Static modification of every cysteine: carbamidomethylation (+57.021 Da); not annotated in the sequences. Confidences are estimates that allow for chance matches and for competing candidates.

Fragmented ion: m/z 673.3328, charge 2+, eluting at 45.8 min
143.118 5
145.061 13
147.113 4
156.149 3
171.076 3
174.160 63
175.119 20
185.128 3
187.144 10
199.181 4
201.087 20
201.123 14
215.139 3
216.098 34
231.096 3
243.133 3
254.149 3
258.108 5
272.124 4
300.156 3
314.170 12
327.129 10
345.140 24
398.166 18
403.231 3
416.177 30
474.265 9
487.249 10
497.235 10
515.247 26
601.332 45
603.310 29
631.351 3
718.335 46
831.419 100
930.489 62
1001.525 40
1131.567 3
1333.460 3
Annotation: 175.119 y1 +R | 403.231 y3 +VE | 474.265 y4 +A | 603.310 y5 +E | 718.335 y6 +D | 831.419 y7 +I | 930.489 y8 +V | 1001.525 y9 +A | 145.061 b2 +SG | 216.098 b3 +A | 345.140 b4 +Q[Deamidated] | 416.177 b5 +A | 515.247 b6 +V | 327.129 b4-H2O | 398.166 b5-H2O | 497.235 b6-H2O | 487.249 a6 | 201.087 internal-AQ[Deamidated] | 258.108 internal-GAQ[Deamidated] | 272.124 internal-AQ[Deamidated]A | 300.156 internal-Q[Deamidated]AV
Candidates, best first:
- SGAQ[Deamidated]AVIDEAVER (firm)
Modified residues: deamidation on Q4
Precursor mass error: -0.8 ppm
Share of listed intensity explained: 73%
Bond coverage: 10 of 12
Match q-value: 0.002
Precursor neutral mass: 1344.651 Da
Order taken from the database: S1-G2, V11-E12

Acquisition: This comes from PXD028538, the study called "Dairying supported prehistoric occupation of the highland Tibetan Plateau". Recorded for this sample: extract: SP3 protein extraction, tryptic peptides. Protein cleavage by trypsin. Analysis was carried out on Q Exactive.